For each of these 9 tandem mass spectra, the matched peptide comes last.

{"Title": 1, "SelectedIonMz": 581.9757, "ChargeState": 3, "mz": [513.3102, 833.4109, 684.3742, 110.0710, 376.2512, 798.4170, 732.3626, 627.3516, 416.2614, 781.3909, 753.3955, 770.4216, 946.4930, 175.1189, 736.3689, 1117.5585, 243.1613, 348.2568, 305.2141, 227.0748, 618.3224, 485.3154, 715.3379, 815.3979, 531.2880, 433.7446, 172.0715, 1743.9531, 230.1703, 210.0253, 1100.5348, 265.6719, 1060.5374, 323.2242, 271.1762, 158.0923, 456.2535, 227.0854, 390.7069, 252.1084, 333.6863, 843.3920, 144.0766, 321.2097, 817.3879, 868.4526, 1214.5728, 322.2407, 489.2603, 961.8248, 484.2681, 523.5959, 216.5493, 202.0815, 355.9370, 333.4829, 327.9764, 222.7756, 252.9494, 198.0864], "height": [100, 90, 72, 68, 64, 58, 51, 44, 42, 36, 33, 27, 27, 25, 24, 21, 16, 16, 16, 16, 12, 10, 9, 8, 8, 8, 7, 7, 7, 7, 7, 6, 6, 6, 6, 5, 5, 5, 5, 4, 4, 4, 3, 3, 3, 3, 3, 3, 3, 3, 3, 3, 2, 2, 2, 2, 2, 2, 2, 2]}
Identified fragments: 175.1189 [y1], 416.2614 [y3], 531.2880 [y4], 618.3224 [y5], 732.3626 [y6], 833.4109 [y7], 946.4930 [y8], 1060.5374 [y9], 1117.5585 [y10], 376.2512 [b1], 513.3102 [b2], 627.3516 [b3], 684.3742 [b4], 798.4170 [b5], 456.2535 [b6^2], 158.0923 [y1-NH3], 271.1762 [y2-NH3], 715.3379 [y6-NH3], 815.3979 [y7-H2O], 1100.5348 [y10-NH3], 1214.5728 [y11-NH3], 333.6863 [b4-H2O^2], 781.3909 [b5-NH3], 390.7069 [b5-H2O^2], 348.2568 [a1], 485.3154 [a2], 770.4216 [a5], 144.0766 [internal NG-CO], 172.0715 [internal NG], 202.0815 [internal NS], 252.1084 [internal HN], 110.0710 [Imm-H], 305.2141 [tag ion]
Possible identities:
* (tmtpro)-AHNGNLTNSDQLR (very high, 99%)
Observed mass: 1742.905 Da

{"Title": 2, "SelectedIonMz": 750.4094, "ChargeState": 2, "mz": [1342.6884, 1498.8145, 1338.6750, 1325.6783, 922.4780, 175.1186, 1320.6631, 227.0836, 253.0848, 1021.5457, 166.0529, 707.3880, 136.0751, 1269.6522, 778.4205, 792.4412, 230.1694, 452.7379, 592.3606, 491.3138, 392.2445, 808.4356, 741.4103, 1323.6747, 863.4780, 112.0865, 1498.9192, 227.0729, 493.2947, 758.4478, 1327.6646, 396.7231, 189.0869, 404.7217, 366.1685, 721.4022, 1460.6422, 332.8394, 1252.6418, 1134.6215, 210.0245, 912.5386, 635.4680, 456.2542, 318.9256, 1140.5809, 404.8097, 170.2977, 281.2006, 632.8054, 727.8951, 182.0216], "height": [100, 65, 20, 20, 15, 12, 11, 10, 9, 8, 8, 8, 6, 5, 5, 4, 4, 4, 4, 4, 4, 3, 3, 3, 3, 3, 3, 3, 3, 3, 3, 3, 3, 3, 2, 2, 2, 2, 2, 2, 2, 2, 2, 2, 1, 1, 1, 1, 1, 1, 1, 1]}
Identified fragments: 175.1186 [y1], 707.3880 [y6], 778.4205 [y7], 392.2445 [b1], 493.2947 [b2], 592.3606 [b3], 721.4022 [b4], 792.4412 [b5], 863.4780 [b6], 1140.5809 [b8], 456.2542 [y4-NH3], 1498.8145 [p], 112.0865 [Imm-R-NH3], 136.0751 [Imm-Y]
Possible identities:
* (tmtpro)-STVEAAYNIAR isolated at M+1 (high, 90%)
Observed mass: 1498.804 Da (M+1 peak)

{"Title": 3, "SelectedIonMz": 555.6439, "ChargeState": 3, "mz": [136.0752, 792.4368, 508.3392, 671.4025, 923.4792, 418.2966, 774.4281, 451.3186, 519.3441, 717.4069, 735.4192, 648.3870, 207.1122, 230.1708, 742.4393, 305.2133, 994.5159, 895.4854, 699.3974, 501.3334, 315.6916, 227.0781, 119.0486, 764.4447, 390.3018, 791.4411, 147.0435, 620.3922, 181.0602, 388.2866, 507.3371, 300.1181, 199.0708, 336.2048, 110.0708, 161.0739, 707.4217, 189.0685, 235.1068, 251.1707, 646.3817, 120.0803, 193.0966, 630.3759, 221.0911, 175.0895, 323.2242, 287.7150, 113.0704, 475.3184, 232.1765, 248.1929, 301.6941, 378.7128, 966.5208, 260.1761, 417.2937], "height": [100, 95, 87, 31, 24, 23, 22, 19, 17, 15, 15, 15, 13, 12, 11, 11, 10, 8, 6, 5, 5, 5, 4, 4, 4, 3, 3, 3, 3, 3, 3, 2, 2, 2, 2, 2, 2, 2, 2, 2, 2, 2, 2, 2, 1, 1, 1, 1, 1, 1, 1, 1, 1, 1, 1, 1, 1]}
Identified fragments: 451.3186 [y1], 508.3392 [y2], 671.4025 [y3], 336.2048 [y3^2], 923.4792 [y5], 418.2966 [b1], 791.4411 [y4-NH3], 390.3018 [a1], 193.0966 [internal YG-CO], 221.0911 [internal YG], 110.0708 [Imm-H], 136.0752 [Imm-Y], 305.2133 [tag ion]
Possible identities:
* (tmtpro)-LWHDHYGK(tmtpro) isolated at M+1 (high, 95%)
Observed mass: 1663.910 Da (M+1 peak)

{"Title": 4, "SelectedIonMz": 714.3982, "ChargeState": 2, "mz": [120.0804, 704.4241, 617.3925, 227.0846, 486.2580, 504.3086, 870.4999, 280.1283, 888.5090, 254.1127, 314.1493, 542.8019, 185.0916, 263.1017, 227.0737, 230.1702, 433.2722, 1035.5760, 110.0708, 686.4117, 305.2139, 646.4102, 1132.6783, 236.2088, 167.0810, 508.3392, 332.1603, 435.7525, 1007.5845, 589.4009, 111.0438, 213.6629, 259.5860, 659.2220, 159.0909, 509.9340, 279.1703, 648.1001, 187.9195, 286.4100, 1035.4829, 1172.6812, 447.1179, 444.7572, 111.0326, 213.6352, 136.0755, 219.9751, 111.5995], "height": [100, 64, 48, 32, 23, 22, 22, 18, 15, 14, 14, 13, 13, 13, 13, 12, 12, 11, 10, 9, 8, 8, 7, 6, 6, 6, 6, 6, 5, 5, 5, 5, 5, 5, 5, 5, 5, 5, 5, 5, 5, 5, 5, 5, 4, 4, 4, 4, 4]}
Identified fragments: 280.1283 [y2], 433.2722 [b1], 504.3086 [b2], 617.3925 [b3], 704.4241 [b4], 888.5090 [b6], 1035.5760 [b7], 263.1017 [y2-NH3], 686.4117 [b4-H2O], 870.4999 [b6-H2O], 589.4009 [a3], 1007.5845 [a7], 167.0810 [internal SP-H2O], 185.0916 [internal SP], 314.1493 [internal PSF-H2O], 332.1603 [internal PSF], 120.0804 [Imm-F], 305.2139 [tag ion]
Possible identities:
* (tmtpro)-QAISPSFLFN (very high, 99%)
Observed mass: 1426.782 Da

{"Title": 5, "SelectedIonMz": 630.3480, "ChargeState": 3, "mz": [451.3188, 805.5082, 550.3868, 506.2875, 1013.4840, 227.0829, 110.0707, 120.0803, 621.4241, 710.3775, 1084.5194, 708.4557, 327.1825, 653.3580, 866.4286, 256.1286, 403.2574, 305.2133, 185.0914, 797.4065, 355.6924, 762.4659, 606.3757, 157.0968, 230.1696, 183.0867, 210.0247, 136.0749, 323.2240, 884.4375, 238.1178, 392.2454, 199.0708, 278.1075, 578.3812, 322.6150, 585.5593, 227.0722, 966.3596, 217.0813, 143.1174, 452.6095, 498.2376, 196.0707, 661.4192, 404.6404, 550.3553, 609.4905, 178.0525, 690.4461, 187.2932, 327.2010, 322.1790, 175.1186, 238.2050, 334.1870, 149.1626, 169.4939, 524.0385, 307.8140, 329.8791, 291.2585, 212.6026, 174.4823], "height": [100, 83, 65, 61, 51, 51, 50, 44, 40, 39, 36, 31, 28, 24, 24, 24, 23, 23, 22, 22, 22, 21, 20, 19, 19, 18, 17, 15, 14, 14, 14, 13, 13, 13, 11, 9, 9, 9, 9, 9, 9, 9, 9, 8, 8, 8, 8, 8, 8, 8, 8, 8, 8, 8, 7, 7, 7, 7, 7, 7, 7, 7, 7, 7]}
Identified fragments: 451.3188 [y1], 550.3868 [y2], 621.4241 [y3], 708.4557 [y4], 805.5082 [y5], 403.2574 [y5^2], 392.2454 [b1], 506.2875 [b2], 653.3580 [b3], 710.3775 [b4], 797.4065 [b5], 884.4375 [b6], 1013.4840 [b7], 1084.5194 [b8], 690.4461 [y4-H2O], 866.4286 [b6-H2O], 157.0968 [internal PS-CO], 185.0914 [internal PS], 199.0708 [internal SE-H2O], 217.0813 [internal SE], 238.1178 [internal APS-H2O], 256.1286 [internal APS], 120.0803 [Imm-F], 305.2133 [tag ion]
Possible identities:
* (tmtpro)-SNFGSSEAPSAVK(tmtpro) (very high, 99%)
Observed mass: 1888.022 Da

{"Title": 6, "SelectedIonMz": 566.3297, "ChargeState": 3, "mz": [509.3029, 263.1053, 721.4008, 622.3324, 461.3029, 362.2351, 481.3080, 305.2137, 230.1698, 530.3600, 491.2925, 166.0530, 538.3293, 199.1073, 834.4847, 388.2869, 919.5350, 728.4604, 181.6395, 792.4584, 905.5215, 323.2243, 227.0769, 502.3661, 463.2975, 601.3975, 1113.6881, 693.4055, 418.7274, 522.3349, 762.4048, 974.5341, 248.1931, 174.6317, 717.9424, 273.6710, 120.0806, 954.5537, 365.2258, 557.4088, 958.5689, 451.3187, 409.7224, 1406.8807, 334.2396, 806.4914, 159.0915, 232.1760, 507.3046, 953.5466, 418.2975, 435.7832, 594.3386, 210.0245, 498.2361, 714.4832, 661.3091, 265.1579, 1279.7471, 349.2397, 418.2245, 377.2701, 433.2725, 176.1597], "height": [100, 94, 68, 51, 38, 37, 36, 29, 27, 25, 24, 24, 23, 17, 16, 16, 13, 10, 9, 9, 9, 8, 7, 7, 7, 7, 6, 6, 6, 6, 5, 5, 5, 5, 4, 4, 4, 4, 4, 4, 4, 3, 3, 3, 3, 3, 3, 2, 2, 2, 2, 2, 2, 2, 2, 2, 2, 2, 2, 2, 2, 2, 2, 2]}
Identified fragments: 166.0530 [y1], 263.1053 [y2], 792.4584 [y4], 538.3293 [y7^2], 491.2925 [b1], 622.3324 [b2], 721.4008 [b3], 834.4847 [b4], 905.5215 [b5], 717.9424 [b7^2], 199.1073 [y2-CH4SO], 728.4604 [y4-CH4SO], 463.2975 [a1], 594.3386 [a2], 693.4055 [a3], 806.4914 [a4], 502.3661 [internal PK(tmtpro)-CO], 530.3600 [internal PK(tmtpro)], 601.3975 [internal APK(tmtpro)], 714.4832 [internal IAPK(tmtpro)], 159.0915 [Imm-W], 305.2137 [tag ion]
Possible identities:
* (tmtpro)-WMVIAPK(tmtpro)PM(ox) (very high, 99%)
Observed mass: 1695.967 Da

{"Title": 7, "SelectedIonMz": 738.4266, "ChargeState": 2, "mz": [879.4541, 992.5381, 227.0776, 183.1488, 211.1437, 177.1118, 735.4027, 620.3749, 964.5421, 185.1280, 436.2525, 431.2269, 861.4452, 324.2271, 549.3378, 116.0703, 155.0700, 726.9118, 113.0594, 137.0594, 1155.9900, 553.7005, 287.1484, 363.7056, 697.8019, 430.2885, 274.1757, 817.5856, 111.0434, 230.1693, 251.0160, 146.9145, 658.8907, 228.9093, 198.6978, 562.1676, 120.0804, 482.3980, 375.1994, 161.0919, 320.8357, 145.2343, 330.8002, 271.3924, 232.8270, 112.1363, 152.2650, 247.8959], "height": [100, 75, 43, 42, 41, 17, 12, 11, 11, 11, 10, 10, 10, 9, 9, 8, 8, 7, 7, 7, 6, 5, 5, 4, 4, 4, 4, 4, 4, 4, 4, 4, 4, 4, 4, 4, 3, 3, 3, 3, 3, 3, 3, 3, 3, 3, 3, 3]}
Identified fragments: 161.0919 [y2], 274.1757 [y3], 436.2525 [b1], 549.3378 [b2], 620.3749 [b3], 735.4027 [b4], 879.4541 [b6], 992.5381 [b7], 861.4452 [b6-H2O], 964.5421 [a7], 183.1488 [internal LP-CO], 185.1280 [internal LA], 211.1437 [internal LP], 324.2271 [internal LPI]
Possible identities:
* (tmtpro)-MLADSGLPIIAA (very high, 99%)
Observed mass: 1474.839 Da

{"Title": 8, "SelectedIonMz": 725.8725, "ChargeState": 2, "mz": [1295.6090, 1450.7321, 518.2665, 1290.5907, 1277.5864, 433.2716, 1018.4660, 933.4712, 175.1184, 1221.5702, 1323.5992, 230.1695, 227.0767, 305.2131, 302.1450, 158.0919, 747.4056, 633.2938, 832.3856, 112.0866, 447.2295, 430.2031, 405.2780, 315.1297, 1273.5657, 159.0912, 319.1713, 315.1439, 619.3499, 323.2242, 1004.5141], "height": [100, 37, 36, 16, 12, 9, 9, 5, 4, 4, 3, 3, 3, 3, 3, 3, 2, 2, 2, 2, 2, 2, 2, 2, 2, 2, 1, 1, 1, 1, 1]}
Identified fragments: 175.1184 [y1], 319.1713 [y3], 447.2295 [y4], 518.2665 [y5], 633.2938 [y6], 832.3856 [y8], 1018.4660 [y9], 433.2716 [b1], 619.3499 [b2], 747.4056 [b3], 933.4712 [b5], 1004.5141 [b6], 158.0919 [y1-NH3], 302.1450 [y3-NH3], 430.2031 [y4-NH3], 405.2780 [a1], 1450.7321 [p], 315.1297 [internal QAD], 112.0866 [Imm-R-NH3], 159.0912 [Imm-W], 305.2131 [tag ion]
Possible identities:
* (tmtpro)-QWQADAQSGR (very high, 99%)
Observed mass: 1449.730 Da

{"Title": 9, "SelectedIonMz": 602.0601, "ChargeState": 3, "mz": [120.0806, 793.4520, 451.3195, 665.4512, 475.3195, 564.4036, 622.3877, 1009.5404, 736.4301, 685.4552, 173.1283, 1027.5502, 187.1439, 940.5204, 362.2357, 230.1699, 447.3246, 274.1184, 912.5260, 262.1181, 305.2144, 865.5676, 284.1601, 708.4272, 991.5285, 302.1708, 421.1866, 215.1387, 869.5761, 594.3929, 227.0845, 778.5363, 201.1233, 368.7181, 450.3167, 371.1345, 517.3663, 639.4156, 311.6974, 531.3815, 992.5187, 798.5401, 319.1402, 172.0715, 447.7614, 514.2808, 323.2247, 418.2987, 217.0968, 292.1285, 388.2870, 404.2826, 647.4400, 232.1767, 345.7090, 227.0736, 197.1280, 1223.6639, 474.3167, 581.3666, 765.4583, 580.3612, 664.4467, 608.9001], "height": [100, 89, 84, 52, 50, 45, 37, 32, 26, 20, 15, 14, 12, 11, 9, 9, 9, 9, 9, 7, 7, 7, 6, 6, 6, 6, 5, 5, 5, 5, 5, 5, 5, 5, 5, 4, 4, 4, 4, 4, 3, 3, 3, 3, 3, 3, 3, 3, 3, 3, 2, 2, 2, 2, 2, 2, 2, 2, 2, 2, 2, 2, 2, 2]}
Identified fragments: 451.3195 [y1], 580.3612 [y2], 708.4272 [y3], 404.2826 [b1], 517.3663 [b2], 685.4552 [b4], 798.5401 [b5], 869.5761 [b6], 345.7090 [y3-H2O^2], 305.2144 [tag ion], 581.3666 [y2 M+1]
Possible identities:
* (tmtpro)-VLPAIALLQEK(tmtpro) isolated at M+1 (very high, 99%)
Observed mass: 1803.158 Da (M+1 peak)

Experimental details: The enzyme used for digestion was trypsin. The measurements were made on Orbitrap Exploris 480. Charge deconvolution was applied to those fragments whose charge was readable.